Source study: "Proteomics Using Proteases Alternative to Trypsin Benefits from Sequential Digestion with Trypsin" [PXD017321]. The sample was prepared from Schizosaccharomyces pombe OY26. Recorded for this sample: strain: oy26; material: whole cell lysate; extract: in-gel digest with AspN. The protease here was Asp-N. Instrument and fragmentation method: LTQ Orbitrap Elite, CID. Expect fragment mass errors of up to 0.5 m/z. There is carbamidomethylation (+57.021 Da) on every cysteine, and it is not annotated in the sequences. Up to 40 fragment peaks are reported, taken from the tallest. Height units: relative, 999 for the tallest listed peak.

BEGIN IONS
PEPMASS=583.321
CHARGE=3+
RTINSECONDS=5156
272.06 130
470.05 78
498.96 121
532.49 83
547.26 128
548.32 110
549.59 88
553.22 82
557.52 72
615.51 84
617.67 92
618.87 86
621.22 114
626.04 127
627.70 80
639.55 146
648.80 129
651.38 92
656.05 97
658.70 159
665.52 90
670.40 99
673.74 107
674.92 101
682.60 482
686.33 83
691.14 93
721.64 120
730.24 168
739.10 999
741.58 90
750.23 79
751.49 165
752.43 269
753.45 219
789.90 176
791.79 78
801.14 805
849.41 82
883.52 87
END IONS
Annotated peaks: 651.38 [y5], 752.43 [y6], 626.04 [y10++], 682.60 [y11++], 739.10 [y12++], 272.06 [b3], 883.52 [b8], 498.96 [b9++], 549.59 [b10++], 751.49 [b13++], 801.14 [b14++], 791.79 [b14-H2O++]
Top candidate: DGVILEKQITKEFVE (99%)
Mods: none
Elemental formula: C79H130N18O26
Explained intensity: 53%
Bond coverage: 8 of 14
Protein match: Serine/threonine-protein phosphatase T (ppt1, O43049)
Protein positions: 153-167